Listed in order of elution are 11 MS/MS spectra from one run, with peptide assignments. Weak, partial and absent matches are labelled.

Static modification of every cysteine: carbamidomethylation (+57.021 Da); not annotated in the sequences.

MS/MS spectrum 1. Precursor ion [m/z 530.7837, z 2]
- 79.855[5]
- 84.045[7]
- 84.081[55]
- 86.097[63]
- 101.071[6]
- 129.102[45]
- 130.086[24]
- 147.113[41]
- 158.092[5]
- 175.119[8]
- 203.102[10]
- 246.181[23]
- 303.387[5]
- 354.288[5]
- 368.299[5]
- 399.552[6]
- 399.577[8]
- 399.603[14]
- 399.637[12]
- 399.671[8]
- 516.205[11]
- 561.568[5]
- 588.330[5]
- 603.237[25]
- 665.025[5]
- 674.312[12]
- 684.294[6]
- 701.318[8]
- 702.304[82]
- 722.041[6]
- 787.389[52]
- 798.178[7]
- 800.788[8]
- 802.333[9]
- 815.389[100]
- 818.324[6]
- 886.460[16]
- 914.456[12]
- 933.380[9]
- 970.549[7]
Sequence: RDEDSVIVK [confident]
Molecular formula: C44H77N13O17 | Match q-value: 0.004
Identified fragments:
84.045: immonium E-18
84.081: immonium K-17
86.097: immonium L/I
129.102: y1-18
130.086: y1-17
147.113: y1
246.181: y2
516.205: b4
603.237: b5
674.312: a6
684.294: b6-18
702.304: b6
787.389: a7
815.389: b7
886.460: a8
914.456: b8

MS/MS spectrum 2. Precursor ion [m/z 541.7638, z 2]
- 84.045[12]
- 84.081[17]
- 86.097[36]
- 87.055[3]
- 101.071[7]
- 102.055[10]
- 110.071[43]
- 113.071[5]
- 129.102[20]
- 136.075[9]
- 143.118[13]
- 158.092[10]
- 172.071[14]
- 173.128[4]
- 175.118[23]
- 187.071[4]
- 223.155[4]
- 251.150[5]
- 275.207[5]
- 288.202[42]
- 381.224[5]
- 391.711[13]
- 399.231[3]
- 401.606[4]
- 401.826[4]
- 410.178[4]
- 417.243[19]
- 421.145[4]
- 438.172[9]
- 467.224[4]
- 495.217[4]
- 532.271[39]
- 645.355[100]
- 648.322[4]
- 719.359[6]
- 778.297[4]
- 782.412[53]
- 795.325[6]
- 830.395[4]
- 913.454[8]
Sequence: NGEHLDEIR [confident]
Molecular formula: C44H71N15O17 | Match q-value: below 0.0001
Identified fragments:
84.045: immonium E-18
86.097: immonium L/I
87.055: a1
102.055: immonium E
110.071: immonium H
158.092: y1-17
172.071: b2
175.118: y1
187.071: int. GE
223.155: int. HL-28
251.150: int. HL
288.202: y2
391.711: y6^2
399.231: y3-18
410.178: a4
417.243: y3
421.145: b4-17
438.172: b4
495.217: int. EHLD
532.271: y4
645.355: y5
778.297: b7-17
782.412: y6
795.325: b7

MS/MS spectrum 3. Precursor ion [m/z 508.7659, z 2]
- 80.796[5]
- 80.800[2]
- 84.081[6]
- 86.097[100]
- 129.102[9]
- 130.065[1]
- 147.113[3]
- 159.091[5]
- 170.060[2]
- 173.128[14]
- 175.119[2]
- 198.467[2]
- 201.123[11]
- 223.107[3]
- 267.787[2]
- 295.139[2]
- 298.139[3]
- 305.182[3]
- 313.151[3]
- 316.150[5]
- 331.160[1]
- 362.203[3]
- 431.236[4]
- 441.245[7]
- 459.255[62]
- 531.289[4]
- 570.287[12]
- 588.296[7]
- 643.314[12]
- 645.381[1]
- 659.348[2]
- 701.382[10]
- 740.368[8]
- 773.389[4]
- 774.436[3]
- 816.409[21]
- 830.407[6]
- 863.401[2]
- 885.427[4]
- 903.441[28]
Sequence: ISDIEPGGTK [confident]
Molecular formula: C43H73N11O17 | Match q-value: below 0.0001
Identified fragments:
84.081: immonium K-17
86.097: immonium L/I
129.102: y1-18
147.113: y1
173.128: a2
201.123: b2
298.139: b3-18
305.182: y3
313.151: int. PGGT
316.150: b3
362.203: y4
441.245: y5-18
459.255: y5
570.287: y6-18
588.296: y6
701.382: y7
816.409: y8
885.427: y9-18
903.441: y9
Looks chimeric with: WGNQGVAER (2+), giving y1 175.119, y5 531.289, y6 659.348, y7 773.389, y8 830.407

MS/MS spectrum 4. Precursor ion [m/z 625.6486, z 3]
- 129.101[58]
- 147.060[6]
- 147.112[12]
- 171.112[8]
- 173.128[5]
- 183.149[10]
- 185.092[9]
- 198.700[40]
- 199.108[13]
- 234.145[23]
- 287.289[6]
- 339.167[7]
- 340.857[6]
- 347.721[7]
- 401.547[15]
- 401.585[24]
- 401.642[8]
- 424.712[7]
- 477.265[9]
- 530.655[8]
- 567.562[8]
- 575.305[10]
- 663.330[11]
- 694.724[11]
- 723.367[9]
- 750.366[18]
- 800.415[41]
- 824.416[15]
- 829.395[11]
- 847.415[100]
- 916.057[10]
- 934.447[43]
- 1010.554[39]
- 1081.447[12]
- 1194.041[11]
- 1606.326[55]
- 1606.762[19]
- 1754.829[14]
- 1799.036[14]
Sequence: TPVSTPSATVSPSADKDSK [probable]
Molecular formula: C78H131N21O32 | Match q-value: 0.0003
Identified fragments:
129.101: y1-18
147.112: y1
171.112: a2
199.108: b2
234.145: y2
477.265: y4
663.330: y6
723.367: b8-18
750.366: y7
824.416: b9-18
847.415: y8
934.447: y9

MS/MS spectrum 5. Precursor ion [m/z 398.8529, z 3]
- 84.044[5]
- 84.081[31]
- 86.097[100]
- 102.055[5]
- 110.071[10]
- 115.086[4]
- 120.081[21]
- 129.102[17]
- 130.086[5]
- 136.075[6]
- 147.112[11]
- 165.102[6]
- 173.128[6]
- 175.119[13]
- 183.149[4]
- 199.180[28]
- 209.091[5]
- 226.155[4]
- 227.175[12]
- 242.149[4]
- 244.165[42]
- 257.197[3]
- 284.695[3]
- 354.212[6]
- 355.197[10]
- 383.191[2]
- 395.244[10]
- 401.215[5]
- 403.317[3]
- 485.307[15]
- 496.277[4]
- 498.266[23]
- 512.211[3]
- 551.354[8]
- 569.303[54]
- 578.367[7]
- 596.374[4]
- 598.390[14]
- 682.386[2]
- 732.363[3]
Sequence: THASDM[Oxidation]LFEK [possible]
Identified fragments:
84.044: immonium E-18
84.081: immonium K-17
86.097: immonium L/I
102.055: immonium E
110.071: immonium H
120.081: immonium F
129.102: y1-18
130.086: y1-17
147.112: y1
512.211: b5

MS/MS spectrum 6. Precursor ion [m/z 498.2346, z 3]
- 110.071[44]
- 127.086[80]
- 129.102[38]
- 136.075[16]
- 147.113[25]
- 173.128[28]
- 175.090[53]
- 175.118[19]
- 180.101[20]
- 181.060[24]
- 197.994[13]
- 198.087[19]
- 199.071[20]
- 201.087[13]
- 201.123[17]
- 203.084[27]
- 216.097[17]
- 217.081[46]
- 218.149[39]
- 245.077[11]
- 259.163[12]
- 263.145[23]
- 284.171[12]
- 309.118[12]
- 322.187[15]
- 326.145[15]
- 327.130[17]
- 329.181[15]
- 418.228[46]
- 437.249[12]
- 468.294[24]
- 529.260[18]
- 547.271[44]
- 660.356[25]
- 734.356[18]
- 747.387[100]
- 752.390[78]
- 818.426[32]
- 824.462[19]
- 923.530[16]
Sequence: AMESQQASLEAEAK [confident]
Molecular formula: C60H101N17O25S | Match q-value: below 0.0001
Identified fragments:
129.102: y1-18
147.113: y1
175.090: a2
201.123: y2-17
203.084: b2
218.149: y2
329.181: y3-18
418.228: y4
529.260: y5-18
547.271: y5
660.356: y6
747.387: y7
818.426: y8

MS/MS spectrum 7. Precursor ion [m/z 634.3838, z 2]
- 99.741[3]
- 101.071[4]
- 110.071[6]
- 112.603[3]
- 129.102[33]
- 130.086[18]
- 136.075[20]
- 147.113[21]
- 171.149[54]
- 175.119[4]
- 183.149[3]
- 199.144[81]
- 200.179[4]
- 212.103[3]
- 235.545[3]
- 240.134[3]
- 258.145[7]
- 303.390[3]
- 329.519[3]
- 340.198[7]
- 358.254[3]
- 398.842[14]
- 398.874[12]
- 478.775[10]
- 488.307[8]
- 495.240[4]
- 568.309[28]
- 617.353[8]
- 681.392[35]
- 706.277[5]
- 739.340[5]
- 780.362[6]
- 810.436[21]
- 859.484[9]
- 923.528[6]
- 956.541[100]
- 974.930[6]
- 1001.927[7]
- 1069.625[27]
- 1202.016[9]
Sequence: VVLPNKEVIEK [confident]
Molecular formula: C58H102N14O17 | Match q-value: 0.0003
Identified fragments:
129.102: y1-18
130.086: y1-17
147.113: y1
171.149: a2
199.144: b2
212.103: int. PN
258.145: y2-18
340.198: int. PNK
478.775: y8^2
488.307: y4
568.309: int. PNKEV
617.353: y5
681.392: int. PNKEVI
859.484: y7
956.541: y8
1069.625: y9

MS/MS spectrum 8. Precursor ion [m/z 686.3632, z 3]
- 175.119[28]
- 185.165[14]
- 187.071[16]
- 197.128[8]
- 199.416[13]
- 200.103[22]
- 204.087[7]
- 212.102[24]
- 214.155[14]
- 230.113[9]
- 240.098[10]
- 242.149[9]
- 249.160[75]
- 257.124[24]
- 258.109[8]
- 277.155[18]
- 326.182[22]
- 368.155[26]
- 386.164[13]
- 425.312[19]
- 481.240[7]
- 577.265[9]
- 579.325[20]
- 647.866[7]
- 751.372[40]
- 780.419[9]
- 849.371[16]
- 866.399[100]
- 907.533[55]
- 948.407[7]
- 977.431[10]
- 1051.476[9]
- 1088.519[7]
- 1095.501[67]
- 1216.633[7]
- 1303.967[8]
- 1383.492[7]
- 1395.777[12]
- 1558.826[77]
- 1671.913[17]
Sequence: EGAQIYTSGSRPGPVTIPAR [probable]
Molecular formula: C89H145N27O29 | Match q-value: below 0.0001
Identified fragments:
175.119: y1
187.071: b2
230.113: a3
240.098: b3-18
257.124: int. GAQ
258.109: b3
326.182: y3-17
368.155: b4-18
386.164: b4
481.240: b5-18
647.866: y13^2
907.533: y9
977.431: b10-17
1395.777: y14
1558.826: y15
1671.913: y16

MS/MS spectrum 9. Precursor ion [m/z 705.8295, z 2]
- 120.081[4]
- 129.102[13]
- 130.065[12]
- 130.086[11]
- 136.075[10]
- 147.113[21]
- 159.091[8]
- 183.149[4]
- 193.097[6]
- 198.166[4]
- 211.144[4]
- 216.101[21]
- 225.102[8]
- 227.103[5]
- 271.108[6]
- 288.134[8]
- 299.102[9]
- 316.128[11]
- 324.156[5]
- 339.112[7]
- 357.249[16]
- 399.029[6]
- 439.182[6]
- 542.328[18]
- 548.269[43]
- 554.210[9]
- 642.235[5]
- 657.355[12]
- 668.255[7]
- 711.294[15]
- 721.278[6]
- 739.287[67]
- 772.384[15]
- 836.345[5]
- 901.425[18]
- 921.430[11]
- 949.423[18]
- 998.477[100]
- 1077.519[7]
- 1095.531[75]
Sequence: WEPPEDDGGAPIK [confident]
Molecular formula: C63H91N15O22 | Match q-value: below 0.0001
Identified fragments:
129.102: y1-18
130.086: y1-17
147.113: y1
159.091: immonium W
183.149: int. PI-28
211.144: int. PI
227.103: int. EP
288.134: a2
316.128: b2
324.156: int. EPP
357.249: y3
439.182: int. PPED
542.328: y6
548.269: y11^2
554.210: int. PPEDD
657.355: y7
772.384: y8
901.425: y9
998.477: y10
1077.519: y11-18
1095.531: y11

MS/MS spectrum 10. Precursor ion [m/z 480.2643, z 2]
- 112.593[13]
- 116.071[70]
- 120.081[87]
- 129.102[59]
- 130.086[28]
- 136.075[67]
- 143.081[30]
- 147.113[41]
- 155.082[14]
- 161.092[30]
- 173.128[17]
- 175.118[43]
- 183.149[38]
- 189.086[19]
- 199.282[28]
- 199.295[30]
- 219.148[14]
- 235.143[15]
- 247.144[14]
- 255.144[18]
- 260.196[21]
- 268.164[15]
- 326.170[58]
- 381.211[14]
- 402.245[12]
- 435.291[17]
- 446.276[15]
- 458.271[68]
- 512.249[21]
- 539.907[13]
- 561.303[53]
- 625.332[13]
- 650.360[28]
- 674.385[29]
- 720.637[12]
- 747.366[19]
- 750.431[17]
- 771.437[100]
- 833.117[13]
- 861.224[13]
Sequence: STPIDWLK [confident]
Molecular formula: C45H70N10O13 | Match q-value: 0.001
Identified fragments:
129.102: y1-18
130.086: y1-17
147.113: y1
161.092: a2
189.086: b2
260.196: y2
326.170: int. PID
381.211: b4-18
446.276: y3
512.249: int. PIDW
561.303: y4
625.332: int. PIDWL
674.385: y5
771.437: y6

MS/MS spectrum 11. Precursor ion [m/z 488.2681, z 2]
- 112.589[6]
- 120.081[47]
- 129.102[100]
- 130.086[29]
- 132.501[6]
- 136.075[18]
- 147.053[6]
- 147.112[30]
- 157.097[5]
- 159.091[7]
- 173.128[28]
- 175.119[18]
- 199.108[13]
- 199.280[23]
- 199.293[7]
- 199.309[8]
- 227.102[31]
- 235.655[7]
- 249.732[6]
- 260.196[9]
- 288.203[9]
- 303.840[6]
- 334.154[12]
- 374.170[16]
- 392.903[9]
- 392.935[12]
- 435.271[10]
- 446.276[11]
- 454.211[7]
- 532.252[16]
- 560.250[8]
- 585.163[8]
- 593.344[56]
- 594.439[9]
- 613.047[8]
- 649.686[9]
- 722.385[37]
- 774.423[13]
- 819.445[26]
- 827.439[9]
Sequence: GVPEFWLK [confident]
Molecular formula: C49H70N10O11 | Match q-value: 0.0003
Identified fragments:
120.081: immonium F
129.102: a2
130.086: y1-17
147.112: y1
157.097: b2
159.091: immonium W
199.108: int. PE-28
227.102: int. PE
260.196: y2
334.154: int. FW
374.170: int. PEF
446.276: y3
560.250: int. PEFW
593.344: y4
722.385: y5
819.445: y6

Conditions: Source species: Schistosoma mansoni. Sample details: material: esophageal fragment of adult worm; time: adult, 45 days after mouse infection. Cleaved with trypsin. Measured on Q Exactive HF.